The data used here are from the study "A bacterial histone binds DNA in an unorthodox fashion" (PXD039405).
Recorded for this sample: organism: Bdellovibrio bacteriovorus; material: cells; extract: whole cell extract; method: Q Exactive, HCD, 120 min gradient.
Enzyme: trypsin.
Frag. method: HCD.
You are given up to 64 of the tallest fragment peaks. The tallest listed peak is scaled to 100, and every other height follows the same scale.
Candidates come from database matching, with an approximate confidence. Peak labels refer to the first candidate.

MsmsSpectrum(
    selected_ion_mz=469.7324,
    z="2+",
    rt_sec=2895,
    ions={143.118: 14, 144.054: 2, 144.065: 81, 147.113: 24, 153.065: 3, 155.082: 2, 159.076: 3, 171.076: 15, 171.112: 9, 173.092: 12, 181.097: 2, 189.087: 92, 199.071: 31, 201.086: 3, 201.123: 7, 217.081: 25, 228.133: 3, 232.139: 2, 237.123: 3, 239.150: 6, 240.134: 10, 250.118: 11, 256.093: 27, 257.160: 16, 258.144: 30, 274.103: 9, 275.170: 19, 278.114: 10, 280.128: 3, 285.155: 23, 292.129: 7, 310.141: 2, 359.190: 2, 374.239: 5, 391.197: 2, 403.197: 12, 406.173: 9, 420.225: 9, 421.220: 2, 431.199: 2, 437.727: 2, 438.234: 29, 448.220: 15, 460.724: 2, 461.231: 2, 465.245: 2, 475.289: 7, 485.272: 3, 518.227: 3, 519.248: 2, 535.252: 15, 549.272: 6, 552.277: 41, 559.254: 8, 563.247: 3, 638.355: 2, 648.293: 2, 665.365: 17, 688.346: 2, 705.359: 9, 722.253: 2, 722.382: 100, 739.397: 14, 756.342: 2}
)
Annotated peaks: 722.382: y(6) | 189.087: a(2) | 552.277: y(4) | 199.071: b(2)-H2O | 258.144: y(2)-NH3 | 438.234: y(3) | 256.093: b(3)-H2O | 217.081: b(2) | 147.113: y(1) | 285.155: GLN internal | 275.170: y(2) | 665.365: y(5) | 257.160: y(2)-H2O | 535.252: y(4)-NH3 | 448.220: GLNY internal | 143.118: GL-CO internal | 250.118: NY-CO internal | 278.114: NY internal | 171.112: GL internal | 705.359: y(6)-NH3 | 274.103: b(3) | 406.173: NYQ internal | 420.225: y(3)-H2O | 292.129: YQ internal | 228.133: LN internal | 159.076: TG internal | 391.197: LNY internal | 460.724: precursor-H2O(2+)
Match: DTGLNYQK
Chance of being right: 99%
PTMs: none; Calculated monoisotopic mass: 937.4505 Da; Precursor mass error: -0.3 ppm; Backbone bonds with an ion: 6 of 7; Protein: RNA polymerase sigma factor SigA (sigA, A0A150WRT7); Protein's organism: Bdellovibrio bacteriovorus; Precursor neutral mass: 937.450 Da; Residues the ladder does not order: D1-T2